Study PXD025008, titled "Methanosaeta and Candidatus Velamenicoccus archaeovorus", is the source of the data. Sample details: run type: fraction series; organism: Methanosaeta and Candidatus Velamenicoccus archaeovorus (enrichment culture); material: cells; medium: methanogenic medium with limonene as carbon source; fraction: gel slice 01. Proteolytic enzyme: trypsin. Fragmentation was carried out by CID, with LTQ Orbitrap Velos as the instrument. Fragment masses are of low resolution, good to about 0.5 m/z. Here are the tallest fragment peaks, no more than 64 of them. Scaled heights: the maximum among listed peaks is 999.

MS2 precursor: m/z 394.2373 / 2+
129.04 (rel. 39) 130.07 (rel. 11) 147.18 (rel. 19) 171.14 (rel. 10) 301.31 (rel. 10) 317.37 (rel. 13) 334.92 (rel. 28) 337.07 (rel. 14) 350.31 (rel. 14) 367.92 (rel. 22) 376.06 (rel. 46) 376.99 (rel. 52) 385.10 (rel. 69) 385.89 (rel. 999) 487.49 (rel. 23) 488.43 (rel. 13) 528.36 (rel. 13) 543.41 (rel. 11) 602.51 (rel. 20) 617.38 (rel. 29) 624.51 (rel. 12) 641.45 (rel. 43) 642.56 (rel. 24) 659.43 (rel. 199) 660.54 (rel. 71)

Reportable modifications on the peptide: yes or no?
The answer is no.

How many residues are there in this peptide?
It contains 8 residues.

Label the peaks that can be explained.
659.43,y7
660.54,y7 M+1
487.49,y5
147.18,y1
317.37,y3
528.36,b6

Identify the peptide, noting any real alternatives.
KGDAVGIK
Estimated probability: 99%

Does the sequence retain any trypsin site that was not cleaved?
1 missed, following K1.

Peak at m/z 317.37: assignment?
The signal at m/z 317.37 is annotated y3: the last 3 residues (GIK), charge 1+.